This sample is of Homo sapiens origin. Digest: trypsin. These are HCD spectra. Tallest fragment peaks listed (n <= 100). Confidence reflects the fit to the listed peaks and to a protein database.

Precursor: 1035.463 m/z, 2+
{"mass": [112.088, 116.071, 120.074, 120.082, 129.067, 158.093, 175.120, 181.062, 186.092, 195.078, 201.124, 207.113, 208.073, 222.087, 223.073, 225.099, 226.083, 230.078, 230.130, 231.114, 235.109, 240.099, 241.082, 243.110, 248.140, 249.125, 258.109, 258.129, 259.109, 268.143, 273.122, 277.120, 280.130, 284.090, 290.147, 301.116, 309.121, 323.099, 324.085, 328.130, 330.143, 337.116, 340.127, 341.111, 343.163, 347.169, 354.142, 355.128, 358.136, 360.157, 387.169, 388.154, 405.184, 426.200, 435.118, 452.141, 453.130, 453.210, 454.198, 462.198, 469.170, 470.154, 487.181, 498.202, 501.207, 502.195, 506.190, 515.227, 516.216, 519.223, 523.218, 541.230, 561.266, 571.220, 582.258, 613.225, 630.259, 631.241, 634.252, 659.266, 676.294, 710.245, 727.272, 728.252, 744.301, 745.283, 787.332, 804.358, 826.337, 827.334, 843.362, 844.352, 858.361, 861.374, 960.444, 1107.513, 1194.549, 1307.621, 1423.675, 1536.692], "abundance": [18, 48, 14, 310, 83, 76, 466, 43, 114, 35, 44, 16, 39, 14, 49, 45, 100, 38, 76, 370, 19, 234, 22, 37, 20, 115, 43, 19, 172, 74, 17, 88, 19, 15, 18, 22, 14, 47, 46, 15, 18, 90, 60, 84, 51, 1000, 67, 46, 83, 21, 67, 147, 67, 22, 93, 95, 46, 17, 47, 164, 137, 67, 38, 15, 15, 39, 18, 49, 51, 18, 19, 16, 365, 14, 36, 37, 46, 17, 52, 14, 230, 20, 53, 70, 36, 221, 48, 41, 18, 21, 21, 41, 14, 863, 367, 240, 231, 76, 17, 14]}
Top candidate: QFEQN[+0.9840]DLSFVGQDVDGDR
Probability: 0.45
Not ruled out: QFEQNDLSFVGQDVDGDR isolated at M+1 (confidence 0.45); QFEQ[+0.9840]NDLSFVGQDVDGDR (confidence 0.05)
Annotation for the leading candidate: 112.088 (Imm-R-NH3), 120.082 (Imm-F), 158.093 (y1-NH3), 175.120 (y1), 201.124 (internal LS), 207.113 (internal SF-CO), 235.109 (internal SF), 240.099 (internal EQ-H2O), 248.140 (a2), 249.125 (internal FE-CO), 258.109 (internal EQ), 258.129 (b2-H2O), 259.109 (b2-NH3), 273.122 (y2-NH3), 277.120 (internal FE), 290.147 (y2), 301.116 (internal GQD), 330.143 (y3-NH3), 343.163 (internal QDV), 347.169 (y3), 387.169 (b3-H2O), 388.154 (b3-NH3), 405.184 (b3), 462.198 (y4), 515.227 (b4-H2O), 516.216 (b4-NH3), 561.266 (y5), 630.259 (b5-H2O), 631.241 (b5-NH3), 659.266 (y6-NH3), 676.294 (y6), 745.283 (b6-H2O), 787.332 (y7-NH3), 804.358 (y7), 843.362 (y8-H2O), 844.352 (y8-NH3), 858.361 (b7-H2O), 861.374 (y8), 960.444 (y9), 1107.513 (y10), 1194.549 (y11), 1307.621 (y12)